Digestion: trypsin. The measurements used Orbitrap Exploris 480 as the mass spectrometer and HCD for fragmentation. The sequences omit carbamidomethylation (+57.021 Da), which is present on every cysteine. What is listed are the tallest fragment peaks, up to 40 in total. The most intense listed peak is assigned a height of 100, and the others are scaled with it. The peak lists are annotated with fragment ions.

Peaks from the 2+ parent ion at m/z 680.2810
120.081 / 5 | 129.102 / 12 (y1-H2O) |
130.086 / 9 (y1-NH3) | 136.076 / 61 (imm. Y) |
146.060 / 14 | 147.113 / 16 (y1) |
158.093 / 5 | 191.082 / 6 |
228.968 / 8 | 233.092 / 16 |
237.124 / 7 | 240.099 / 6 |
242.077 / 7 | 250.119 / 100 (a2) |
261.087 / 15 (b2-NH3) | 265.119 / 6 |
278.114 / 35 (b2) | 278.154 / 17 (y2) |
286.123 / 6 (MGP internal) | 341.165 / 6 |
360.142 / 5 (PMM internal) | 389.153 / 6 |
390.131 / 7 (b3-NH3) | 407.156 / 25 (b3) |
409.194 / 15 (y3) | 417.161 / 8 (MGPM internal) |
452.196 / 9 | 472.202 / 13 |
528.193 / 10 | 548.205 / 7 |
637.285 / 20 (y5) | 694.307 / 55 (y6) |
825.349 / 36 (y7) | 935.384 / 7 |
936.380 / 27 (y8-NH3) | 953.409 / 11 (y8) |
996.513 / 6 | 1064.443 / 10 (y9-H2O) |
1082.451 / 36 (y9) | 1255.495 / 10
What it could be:
- NYEQMGPMMMK, probability 99%
Modifications: none | Elemental formula: C56H90N14O17S4 | Theoretical neutral mass: 1358.5491 Da | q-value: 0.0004 | Observed mass: 1358.547 Da